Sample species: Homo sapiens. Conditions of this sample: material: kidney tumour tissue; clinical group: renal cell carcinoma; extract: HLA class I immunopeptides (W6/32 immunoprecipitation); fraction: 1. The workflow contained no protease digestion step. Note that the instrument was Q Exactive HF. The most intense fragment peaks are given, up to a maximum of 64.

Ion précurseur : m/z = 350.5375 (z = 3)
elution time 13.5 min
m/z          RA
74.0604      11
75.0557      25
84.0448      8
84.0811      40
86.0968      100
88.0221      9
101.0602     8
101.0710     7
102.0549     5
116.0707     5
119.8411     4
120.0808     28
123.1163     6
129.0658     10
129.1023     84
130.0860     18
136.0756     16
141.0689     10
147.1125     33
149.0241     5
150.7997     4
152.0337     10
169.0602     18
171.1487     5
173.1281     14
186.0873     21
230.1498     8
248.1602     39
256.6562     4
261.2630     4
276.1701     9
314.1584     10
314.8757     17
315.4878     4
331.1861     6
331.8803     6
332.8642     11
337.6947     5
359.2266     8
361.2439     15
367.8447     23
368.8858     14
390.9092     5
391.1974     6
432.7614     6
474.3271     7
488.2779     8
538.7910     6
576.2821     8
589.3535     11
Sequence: GQFKDIITK
ID confidence: 99%
Next best: none in contention
Modifications: none | Molecular formula: C48H80N12O14 | Backbone bonds with an ion: 7 of 8 | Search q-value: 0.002 | Measured neutral mass: 1048.591 Da
Annotation:
147.1125,y1
74.0604,y1++
248.1602,y2
361.2439,y3
474.3271,y4
589.3535,y5
359.2266,y6++
432.7614,y7++
186.0873,b2
576.2821,b5
129.1023,y1-H2O
130.0860,y1-NH3
230.1498,y2-H2O
116.0707,y2-NH3++
488.2779,y8-NH3++
169.0602,b2-NH3
276.1701,internal-FK
391.1974,internal-FKD
84.0448,imm(Q-NH3)
84.0811,imm(K-NH3)
86.0968,imm(L/I)
101.0710,imm(Q)
120.0808,imm(F)